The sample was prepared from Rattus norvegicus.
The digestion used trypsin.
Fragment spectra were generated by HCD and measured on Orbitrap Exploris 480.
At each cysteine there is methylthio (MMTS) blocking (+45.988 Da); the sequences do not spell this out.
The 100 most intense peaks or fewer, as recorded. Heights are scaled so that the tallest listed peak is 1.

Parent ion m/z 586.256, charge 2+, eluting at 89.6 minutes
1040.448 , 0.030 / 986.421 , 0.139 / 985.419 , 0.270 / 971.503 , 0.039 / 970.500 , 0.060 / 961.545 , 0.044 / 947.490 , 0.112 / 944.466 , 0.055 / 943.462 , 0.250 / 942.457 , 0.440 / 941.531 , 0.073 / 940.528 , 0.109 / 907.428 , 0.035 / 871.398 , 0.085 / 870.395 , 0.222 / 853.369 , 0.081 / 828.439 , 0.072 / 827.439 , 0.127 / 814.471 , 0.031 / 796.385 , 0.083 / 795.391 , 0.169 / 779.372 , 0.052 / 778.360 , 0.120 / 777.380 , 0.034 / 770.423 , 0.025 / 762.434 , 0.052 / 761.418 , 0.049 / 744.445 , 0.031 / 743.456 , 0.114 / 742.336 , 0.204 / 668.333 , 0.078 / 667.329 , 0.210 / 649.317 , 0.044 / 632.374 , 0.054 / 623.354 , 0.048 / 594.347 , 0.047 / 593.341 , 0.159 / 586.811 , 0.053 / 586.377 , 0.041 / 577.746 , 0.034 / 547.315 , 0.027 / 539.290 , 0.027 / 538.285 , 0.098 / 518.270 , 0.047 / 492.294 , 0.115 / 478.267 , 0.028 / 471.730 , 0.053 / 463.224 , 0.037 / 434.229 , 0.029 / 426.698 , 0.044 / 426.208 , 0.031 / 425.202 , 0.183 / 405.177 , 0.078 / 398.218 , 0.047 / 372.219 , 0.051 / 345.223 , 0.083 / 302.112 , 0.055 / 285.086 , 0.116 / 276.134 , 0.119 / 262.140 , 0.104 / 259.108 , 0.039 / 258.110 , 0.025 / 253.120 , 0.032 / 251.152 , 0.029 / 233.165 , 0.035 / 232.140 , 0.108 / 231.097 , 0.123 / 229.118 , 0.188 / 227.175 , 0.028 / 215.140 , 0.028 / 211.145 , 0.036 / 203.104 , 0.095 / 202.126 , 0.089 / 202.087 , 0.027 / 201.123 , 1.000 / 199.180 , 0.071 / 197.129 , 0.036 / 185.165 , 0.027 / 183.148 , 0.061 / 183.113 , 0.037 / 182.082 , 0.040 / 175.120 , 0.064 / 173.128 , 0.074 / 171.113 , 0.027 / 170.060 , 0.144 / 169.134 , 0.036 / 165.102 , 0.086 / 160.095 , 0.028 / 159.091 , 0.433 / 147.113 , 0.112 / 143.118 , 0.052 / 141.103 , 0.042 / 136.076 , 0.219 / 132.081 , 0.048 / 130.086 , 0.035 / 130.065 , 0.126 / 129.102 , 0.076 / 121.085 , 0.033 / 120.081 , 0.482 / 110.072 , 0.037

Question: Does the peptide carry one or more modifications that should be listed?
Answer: No, there is none to report.

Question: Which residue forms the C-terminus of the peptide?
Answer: Arginine, R.

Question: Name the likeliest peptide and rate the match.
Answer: WDQCTFLGR
Chance of being right: 0.99

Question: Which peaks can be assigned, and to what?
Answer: immonium F (120.081), immonium F iso1 (121.085), immonium W (159.091), immonium W iso1 (160.095), y1 (175.120), y2 (232.140), b2 (302.112), y3 (345.223), y7-18^2 (426.698), y4 (492.294), precursor-17^2 (577.746), y5 (593.341), y5 iso1 (594.347), y6 (742.336), y7-17 (853.369), y7 (870.395), y7 iso1 (871.398), y8 (985.419), y8 iso1 (986.421)
Probably mixed in: DIFQEIYDK, 2+, precursor 585.79. Ions: y1 (147.113), b2 (229.118), y2 (262.140), y3 (425.202), y4 (538.285), y5 (667.329), y6 (795.391), y7 (942.457)